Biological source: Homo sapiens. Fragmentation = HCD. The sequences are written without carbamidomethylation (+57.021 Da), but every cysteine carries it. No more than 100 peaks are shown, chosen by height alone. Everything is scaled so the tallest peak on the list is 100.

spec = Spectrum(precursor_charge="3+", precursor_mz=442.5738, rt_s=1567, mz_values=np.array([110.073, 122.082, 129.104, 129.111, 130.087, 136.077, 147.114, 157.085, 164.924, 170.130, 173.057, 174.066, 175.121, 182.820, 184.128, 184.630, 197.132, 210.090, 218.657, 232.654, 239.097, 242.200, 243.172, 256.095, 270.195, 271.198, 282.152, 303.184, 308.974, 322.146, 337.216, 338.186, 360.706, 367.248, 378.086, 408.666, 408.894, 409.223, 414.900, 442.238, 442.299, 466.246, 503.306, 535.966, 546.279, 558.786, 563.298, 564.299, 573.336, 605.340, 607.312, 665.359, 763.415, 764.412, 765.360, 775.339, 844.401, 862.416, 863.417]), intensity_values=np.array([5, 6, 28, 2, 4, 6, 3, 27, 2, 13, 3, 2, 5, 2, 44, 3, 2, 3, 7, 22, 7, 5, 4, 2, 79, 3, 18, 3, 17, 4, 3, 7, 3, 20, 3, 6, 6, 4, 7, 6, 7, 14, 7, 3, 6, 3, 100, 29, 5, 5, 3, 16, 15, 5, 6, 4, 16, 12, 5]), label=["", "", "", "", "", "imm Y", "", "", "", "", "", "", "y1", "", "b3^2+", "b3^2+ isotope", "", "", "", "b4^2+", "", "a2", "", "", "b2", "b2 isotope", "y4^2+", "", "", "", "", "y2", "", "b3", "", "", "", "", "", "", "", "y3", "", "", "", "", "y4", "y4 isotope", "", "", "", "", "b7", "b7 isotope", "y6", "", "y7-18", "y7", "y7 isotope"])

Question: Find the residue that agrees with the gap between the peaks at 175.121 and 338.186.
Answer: A residue mass of 163.063, that of tyrosine (Y), matches the observed gap of 163.065.

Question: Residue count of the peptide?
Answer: 11 residues in total.

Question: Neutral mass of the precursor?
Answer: Neutral mass = 3 × (m/z − 1.00728) = 1324.700 Da.

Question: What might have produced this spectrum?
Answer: RLPPPSDPQYR
Est. probability: 0.99

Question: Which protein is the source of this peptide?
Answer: Protein ecdysoneless homolog (ECD, O95905), residues 286 to 296.

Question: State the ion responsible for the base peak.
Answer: Assignment for m/z 563.298: y4, i.e. the last 4 residues (PQYR), charge 1+.

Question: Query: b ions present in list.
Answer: b2, b3, b4 and b7.

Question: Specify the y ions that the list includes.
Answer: y1, y2, y3, y4, y6 and y7.